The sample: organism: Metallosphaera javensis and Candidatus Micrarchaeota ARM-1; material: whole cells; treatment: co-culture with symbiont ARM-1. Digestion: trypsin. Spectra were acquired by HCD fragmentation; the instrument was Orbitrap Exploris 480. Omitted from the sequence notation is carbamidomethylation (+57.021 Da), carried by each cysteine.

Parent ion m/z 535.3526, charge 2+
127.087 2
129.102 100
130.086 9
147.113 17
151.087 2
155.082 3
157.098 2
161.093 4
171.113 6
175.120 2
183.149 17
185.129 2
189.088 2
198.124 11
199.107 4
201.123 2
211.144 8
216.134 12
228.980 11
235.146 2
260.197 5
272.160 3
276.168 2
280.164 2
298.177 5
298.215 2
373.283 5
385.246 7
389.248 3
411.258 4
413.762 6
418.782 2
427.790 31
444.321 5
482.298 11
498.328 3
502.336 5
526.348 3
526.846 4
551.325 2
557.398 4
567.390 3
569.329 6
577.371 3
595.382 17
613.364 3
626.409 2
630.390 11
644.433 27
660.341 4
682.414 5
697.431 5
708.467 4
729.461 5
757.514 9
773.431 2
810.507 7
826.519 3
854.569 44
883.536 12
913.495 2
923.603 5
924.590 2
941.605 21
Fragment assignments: {"y1 +K": 147.11, "y2 +I": 260.20, "y3 +L": 373.28, "y4 +A": 444.32, "y5 +L": 557.40, "y6 +S": 644.43, "y7 +I": 757.51, "y8 +P": 854.57, "y8++": 427.79, "y9 +S": 941.61, "b2 +KS": 216.13, "b7": 697.43, "b8 +L": 810.51, "b9 +I": 923.60, "y1-H2O": 129.10, "y1-NH3": 130.09, "y8-H2O++": 418.78, "y9-NH3": 924.59, "b2-H2O": 198.12, "b2-NH3": 199.11, "p-H2O++": 526.35, "p-NH3++": 526.85, "internal PI-CO": 183.15, "internal LA": 185.13, "internal IS": 201.12, "internal PI": 211.14, "internal SLA": 272.16, "internal SPI-H2O": 280.16, "internal SPI": 298.18, "internal LAL": 298.22, "internal ISLA": 385.25, "internal PISL": 411.26, "internal PISLA": 482.30, "internal PISLAL": 595.38}
Putative peptide: KSPISLALIK - 0.99
Calculated monoisotopic mass: 1068.6907 Da; Precursor error: -0.0 ppm; Bond coverage: 9 of 9; Residues whose order the peaks leave open: none